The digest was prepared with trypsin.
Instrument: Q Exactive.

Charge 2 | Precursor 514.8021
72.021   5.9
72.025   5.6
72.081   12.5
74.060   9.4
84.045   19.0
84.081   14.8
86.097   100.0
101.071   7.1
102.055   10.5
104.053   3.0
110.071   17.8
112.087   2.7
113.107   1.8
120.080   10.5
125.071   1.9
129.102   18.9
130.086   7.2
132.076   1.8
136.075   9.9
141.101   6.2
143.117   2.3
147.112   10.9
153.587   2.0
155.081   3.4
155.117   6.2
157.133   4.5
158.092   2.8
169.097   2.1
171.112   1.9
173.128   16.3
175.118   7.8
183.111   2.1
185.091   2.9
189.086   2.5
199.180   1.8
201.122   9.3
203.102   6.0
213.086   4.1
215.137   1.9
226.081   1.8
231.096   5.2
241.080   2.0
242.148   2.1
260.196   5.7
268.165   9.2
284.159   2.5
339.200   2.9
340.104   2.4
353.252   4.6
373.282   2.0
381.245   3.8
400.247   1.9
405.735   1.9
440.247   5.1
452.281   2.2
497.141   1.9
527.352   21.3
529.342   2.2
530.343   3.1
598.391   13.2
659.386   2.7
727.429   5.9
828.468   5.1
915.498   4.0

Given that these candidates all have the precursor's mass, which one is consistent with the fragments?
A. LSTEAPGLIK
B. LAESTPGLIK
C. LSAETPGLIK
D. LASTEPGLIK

Option A.

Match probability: 99%
Fragment matches: imm T (74.06); imm E-18 (84.05); imm K-17 (84.08); imm L/I (86.10); imm E (102.06); y1-18 (129.10); y1-17 (130.09); internal AP-28 (141.10); internal GL-28 (143.12); y1 (147.11); internal PG (155.08); internal AP (169.10); internal GL (171.11); a2 (173.13); b2-18 (183.11); internal ST (189.09); b2 (201.12); internal TE-28 (203.10); internal TE-18 (213.09); internal TE (231.10); y2 (260.20); internal PGL (268.17); b3-18 (284.16); internal APGL (339.20); y3 (373.28); internal PGLI (381.25); y8-18^2 (405.74); y5 (527.35); y6 (598.39); y7 (727.43); y8 (828.47); y9 (915.50)